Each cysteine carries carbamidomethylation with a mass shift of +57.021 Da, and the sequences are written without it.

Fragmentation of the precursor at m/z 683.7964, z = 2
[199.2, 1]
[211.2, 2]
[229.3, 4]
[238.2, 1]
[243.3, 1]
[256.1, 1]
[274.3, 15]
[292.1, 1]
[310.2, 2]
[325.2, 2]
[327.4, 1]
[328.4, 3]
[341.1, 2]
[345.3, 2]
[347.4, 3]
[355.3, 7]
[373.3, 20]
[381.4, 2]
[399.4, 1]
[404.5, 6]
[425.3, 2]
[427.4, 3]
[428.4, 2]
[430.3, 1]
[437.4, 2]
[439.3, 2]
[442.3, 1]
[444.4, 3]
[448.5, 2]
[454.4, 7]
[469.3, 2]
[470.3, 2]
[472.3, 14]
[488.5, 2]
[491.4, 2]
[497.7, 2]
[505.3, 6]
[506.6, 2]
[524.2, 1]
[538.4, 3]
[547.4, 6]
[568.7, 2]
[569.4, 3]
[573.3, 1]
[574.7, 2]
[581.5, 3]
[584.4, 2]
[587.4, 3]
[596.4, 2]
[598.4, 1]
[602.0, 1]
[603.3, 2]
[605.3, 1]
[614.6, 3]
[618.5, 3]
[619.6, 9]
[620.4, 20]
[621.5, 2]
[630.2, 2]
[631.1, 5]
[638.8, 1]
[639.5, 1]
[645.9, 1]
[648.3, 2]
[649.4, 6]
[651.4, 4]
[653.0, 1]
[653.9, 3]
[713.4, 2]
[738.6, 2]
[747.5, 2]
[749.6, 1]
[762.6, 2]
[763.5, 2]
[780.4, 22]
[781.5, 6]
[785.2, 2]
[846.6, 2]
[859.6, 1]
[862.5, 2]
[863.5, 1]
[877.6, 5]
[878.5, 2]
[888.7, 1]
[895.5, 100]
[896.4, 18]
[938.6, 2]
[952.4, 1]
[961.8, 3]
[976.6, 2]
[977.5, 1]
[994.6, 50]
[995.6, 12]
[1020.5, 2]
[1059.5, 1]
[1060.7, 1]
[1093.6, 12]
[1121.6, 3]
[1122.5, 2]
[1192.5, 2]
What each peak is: 347.4 y3 +TAR | 404.5 y4 +G | 505.3 y5 +T | 620.4 y6 +D | 780.4 y7 +C | 895.5 y8 +D | 994.6 y9 +V | 1093.6 y10 +V | 547.4 y10++ | 274.3 b3 +SGE | 373.3 b4 +V | 472.3 b5 +V | 587.4 b6 +D | 1020.5 b10 | 1121.6 b11 +T | 1192.5 b12 +A | 229.3 y2-NH3 | 763.5 y7-NH3 | 877.6 y8-H2O | 976.6 y9-H2O | 355.3 b4-H2O | 454.4 b5-H2O | 569.4 b6-H2O | 345.3 a4 | 444.4 a5 | 621.5 y6 M+1 | 781.5 y7 M+1 | 896.4 y8 M+1 | 995.6 y9 M+1 | 1122.5 b11 M+1
Proposed sequence: SGEVVDCDTGTAR
P(correct): 99%
Other contenders: none found
Molecular formula: C52H87N17O24S; Theoretical neutral mass: 1365.5831 Da; Matched intensity: 72%; Cleavages seen: 10 of 12; Protein match: Discs large 5, isoform A (Dlg5, Q9VKG8); Protein positions: 1661-1673; Species: Drosophila melanogaster; Precursor neutral mass: 1365.578 Da; Residues the ladder does not order: S1-E3

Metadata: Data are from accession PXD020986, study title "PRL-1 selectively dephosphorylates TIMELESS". This sample is of Drosophila melanogaster origin. Sample details: strain: S2; material: cells, immunoprecipitated gel band. The proteins were cleaved with trypsin. The measurements used LTQ Orbitrap Elite as the mass spectrometer and CID for fragmentation. MS2 resolution: low (0.5 m/z tolerance).